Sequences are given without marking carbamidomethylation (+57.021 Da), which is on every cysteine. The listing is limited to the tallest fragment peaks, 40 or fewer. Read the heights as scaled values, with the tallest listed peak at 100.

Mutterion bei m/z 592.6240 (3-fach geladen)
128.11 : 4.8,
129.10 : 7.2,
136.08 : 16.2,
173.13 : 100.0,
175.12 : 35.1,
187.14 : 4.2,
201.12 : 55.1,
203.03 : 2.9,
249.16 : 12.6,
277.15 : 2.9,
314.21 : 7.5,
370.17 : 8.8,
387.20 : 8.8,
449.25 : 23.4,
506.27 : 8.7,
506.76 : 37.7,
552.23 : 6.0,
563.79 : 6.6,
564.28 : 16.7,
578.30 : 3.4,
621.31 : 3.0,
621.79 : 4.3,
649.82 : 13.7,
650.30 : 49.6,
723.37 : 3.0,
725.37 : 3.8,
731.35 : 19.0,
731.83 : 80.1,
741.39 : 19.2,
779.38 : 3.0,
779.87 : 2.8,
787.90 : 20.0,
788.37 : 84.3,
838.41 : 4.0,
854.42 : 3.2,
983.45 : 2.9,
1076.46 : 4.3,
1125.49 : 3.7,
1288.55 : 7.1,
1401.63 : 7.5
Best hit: TVIYGDN[+0.9840]DRPSGIPDR
Match confidence: almost certain
Lower-ranked matches: nothing close
Formula: C75H118N22O28
Calculated mass: 1774.8486 Da
Precursor error: +0.9 ppm
Explained intensity: 80%
Backbone bonds with an ion: 10 of 15
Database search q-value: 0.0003
Observed mass: 1774.850 Da
Fragment annotation: y1 = 175.12; y3 = 387.20; y7 = 741.39; y8++ = 449.25; y9++ = 506.76; y10++ = 564.28; y11++ = 621.79; y12++ = 650.30; y13++ = 731.83; y14++ = 788.37; b2 = 201.12; b3 = 314.21; y3-NH3 = 370.17; y14-NH3++ = 779.87; a2 = 173.13; int. IY-CO = 249.16; int. IY = 277.15; Imm-Y = 136.08

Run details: Sample species: Ursus arctos arctos. Experimental condition: material: blood plasma (EDTA); extract: 50K MWCO filter permeate. Protease for the digest: trypsin. Tandem mass spectra were obtained on Q Exactive HF by means of HCD fragmentation.